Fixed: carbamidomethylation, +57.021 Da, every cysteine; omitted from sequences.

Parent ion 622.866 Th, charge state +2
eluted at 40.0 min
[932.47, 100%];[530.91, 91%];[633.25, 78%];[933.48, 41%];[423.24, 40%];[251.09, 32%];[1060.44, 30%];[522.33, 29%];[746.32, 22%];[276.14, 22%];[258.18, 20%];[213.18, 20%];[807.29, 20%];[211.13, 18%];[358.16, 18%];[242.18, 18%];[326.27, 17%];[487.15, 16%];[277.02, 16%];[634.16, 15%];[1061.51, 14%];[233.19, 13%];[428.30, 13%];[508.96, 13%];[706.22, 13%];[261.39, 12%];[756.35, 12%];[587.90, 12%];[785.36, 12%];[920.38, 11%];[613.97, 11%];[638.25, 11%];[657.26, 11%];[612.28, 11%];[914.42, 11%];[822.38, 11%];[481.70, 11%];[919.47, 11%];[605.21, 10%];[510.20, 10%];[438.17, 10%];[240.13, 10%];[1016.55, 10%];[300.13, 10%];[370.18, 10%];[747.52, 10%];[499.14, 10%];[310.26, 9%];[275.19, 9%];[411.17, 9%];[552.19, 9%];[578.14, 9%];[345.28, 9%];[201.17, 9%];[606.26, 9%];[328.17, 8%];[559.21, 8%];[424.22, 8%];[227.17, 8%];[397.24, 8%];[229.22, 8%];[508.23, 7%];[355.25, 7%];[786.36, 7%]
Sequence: ALKGELPLFEK, high, 99%
Modified residues: none | Chemical formula: C59H97N13O16 | Monoisotopic mass: 1243.7176 Da | Matched intensity: 50% | Bond coverage: 8 of 10 | From protein: Probable acyl-CoA dehydrogenase (fadE, O32176) | Residues: 423-433 | Taxon: Bacillus subtilis | Precursor neutral mass: 1243.717 Da | Stretches of unproven order: A1-L2, E10-K11
Ions assigned:
[932.47, 100%] y8+;[530.91, 91%] y9++;[633.25, 78%] y5+;[933.48, 41%] y8+ M+1;[423.24, 40%] y3+;[251.09, 32%] ?;[1060.44, 30%] y9+;[522.33, 29%] ?;[746.32, 22%] y6+;[276.14, 22%] y2+;[258.18, 20%] ?;[213.18, 20%] ?;[807.29, 20%] ?;[211.13, 18%] ?;[358.16, 18%] ?;[242.18, 18%] ?;[326.27, 17%] ?;[487.15, 16%] ?;[277.02, 16%] ?;[634.16, 15%] y5+ M+1;[1061.51, 14%] y9+ M+1;[233.19, 13%] ?;[428.30, 13%] ?;[508.96, 13%] ?;[706.22, 13%] ?;[261.39, 12%] ?;[756.35, 12%] ?;[587.90, 12%] ?;[785.36, 12%] ?;[920.38, 11%] ?;[613.97, 11%] p-H2O++;[638.25, 11%] ?;[657.26, 11%] ?;[612.28, 11%] b6+;[914.42, 11%] y8-H2O+;[822.38, 11%] b8+;[481.70, 11%] ?;[919.47, 11%] ?;[605.21, 10%] ?;[510.20, 10%] ?;[438.17, 10%] y7++;[240.13, 10%] ?;[1016.55, 10%] ?;[300.13, 10%] ?;[370.18, 10%] b4+;[747.52, 10%] y6+ M+1;[499.14, 10%] b5+;[310.26, 9%] ?;[275.19, 9%] ?;[411.17, 9%] ?;[552.19, 9%] ?;[578.14, 9%] ?;[345.28, 9%] ?;[201.17, 9%] ?;[606.26, 9%] ?;[328.17, 8%] ?;[559.21, 8%] ?;[424.22, 8%] y3+ M+1;[227.17, 8%] ?;[397.24, 8%] ?;[229.22, 8%] ?;[508.23, 7%] ?;[355.25, 7%] b7++;[786.36, 7%] ?

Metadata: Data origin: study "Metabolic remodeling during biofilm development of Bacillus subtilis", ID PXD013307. Taxon: Bacillus subtilis subsp. subtilis NCIB 3610 = ATCC 6051 = DSM 10. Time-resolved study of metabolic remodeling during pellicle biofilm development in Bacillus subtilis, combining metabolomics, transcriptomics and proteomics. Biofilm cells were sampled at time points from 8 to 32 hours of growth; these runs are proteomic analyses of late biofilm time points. Sample conditions: strain: NCIB 3610; material: pellicle biofilm cells; time: 28 h. The protease here was trypsin. The spectra were recorded with HCD fragmentation. Fragment masses are of low resolution, good to about 0.5 m/z.